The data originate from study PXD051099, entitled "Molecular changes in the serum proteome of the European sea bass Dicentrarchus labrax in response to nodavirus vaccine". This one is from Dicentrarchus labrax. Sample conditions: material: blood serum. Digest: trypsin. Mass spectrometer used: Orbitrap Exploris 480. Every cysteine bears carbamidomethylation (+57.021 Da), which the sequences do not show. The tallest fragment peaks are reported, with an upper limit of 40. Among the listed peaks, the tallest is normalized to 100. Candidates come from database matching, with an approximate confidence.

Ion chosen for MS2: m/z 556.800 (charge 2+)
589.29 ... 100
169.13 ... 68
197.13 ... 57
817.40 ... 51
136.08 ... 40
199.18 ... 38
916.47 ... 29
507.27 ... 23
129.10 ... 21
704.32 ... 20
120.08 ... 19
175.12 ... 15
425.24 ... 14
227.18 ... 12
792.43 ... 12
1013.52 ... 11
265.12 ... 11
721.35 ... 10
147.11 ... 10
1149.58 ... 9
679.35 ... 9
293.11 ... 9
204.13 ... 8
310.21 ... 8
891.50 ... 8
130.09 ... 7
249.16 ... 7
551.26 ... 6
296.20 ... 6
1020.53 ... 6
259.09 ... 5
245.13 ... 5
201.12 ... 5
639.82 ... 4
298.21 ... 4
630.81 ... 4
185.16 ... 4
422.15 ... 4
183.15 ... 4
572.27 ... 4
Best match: VPVLDPMWR
Estimated confidence: very strong, 99%
Modifications: none | Monoisotopic mass: 1111.5848 Da | Share of listed intensity explained: 59% | Backbone bonds with an ion: 6 of 8 | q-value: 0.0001 | From protein: Biotinidase (A0A8C4ELY3) | Observed mass: 1111.585 Da | Order not shown by the fragments: P6-W8
Peak assignments:
  169.13 a2
  175.12 y1
  197.13 b2
  296.20 b3
  310.21 int(PVL)
  425.24 int(PVLD)
  507.27 y8++
  589.29 y4
  704.32 y5
  817.40 y6
  916.47 y7
  1013.52 y8